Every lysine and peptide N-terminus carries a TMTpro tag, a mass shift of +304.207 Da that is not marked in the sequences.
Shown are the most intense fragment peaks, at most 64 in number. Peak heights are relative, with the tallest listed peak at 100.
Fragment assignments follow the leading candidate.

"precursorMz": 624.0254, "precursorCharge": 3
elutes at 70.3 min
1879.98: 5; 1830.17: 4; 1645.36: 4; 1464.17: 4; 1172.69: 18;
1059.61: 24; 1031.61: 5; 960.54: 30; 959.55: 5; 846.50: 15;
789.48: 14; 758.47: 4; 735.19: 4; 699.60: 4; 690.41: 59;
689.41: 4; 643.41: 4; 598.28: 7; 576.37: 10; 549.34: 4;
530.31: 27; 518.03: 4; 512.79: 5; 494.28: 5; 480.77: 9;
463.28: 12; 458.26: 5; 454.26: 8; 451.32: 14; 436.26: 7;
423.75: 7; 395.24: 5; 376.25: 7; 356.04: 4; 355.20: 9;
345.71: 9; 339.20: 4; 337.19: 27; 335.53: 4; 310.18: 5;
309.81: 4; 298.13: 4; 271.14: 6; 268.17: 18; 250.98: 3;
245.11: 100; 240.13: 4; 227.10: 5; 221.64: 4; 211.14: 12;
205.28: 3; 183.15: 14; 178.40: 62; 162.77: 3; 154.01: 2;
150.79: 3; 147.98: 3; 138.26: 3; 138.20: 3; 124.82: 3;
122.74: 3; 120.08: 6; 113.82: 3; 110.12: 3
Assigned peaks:
ion	m/z
y2+	245.11
b1+	376.25
b2+	463.28
b3+	576.37
b4+	690.41
b5+	789.48
b6+	846.50
b7+	960.54
b8+	1059.61
b9+	1172.69
y2-H2O+	227.10
a8+	1031.61
internal-LP-CO	183.15
internal-LP	211.14
internal-PLG	268.17
internal-NVG	271.14
internal-PLGS	355.20
internal-PLGSV	454.26
Peptide call: ASLNVGNVLPLGSVPE
Posterior probability: 99%
Alternatives: none close
PTMs: only the fixed ones
Formula: C77[13C]7H141N19[15N]2O26
Protein match: Large ribosomal subunit protein uL2B (RPL2B, P0CX46)
Location: 94-109
Organism: Saccharomyces cerevisiae
Precursor neutral mass: 1869.054 Da
Order not fixed by the main ion series: P10-V14, P15-E16

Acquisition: The sample was taken from Saccharomyces cerevisiae. Cells harvested by centrifugation, rinsed with 20% TCA, digested, TMT-labelled and multiplexed; proteome and phosphopeptide-enriched fractions analysed on Orbitrap Fusion Lumos and Orbitrap Eclipse. Conditions of this sample: strain: W303; material: cells; genotype: wild type; medium: YEPD (yeast extract, peptone, glucose); method: TMT isobaric labelling. The protein sample was treated with trypsin for digestion. The method of fragmentation was HCD.